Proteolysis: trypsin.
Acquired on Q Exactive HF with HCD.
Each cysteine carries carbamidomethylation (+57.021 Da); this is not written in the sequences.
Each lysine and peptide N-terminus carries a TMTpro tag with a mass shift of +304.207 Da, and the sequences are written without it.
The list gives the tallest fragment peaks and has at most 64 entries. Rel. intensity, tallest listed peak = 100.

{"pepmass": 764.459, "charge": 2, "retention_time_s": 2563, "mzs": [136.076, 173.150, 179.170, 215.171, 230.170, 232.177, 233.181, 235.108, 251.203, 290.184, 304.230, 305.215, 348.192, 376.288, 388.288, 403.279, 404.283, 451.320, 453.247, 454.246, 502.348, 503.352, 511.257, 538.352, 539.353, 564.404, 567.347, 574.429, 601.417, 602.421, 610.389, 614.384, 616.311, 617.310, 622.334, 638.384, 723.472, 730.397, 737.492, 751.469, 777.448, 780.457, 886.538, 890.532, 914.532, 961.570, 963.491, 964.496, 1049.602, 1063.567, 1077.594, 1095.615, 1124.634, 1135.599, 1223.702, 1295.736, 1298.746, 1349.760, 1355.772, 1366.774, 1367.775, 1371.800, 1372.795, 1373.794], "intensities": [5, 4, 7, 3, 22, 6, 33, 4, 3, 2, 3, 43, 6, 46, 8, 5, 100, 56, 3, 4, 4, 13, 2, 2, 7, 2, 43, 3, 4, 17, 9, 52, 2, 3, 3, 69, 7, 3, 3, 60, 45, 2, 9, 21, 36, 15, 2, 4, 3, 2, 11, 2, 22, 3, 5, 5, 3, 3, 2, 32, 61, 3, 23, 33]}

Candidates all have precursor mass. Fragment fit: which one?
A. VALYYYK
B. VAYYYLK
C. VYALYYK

The peptide is VYALYYK (C). A count of matched b and y ions gives 8 for A, 8 for B and 12 for C.

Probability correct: 99%
Fragment matches: immonium Y at 136.076; internal YA at 235.108; tag ion at 305.215; internal YAL at 348.192; a1+ at 376.288; b1+ at 404.283; y1+ at 451.320; internal YALY at 511.257; a2+ at 539.353; b2+ at 567.347; a3+ at 610.389; y2+ at 614.384; b3+ at 638.384; a4+ at 723.472; b4+ at 751.469; y3+ at 777.448; a5+ at 886.538; y4+ at 890.532; b5+ at 914.532; y5+ at 961.570; a6+ at 1049.602; b6+ at 1077.594; y6+ at 1124.634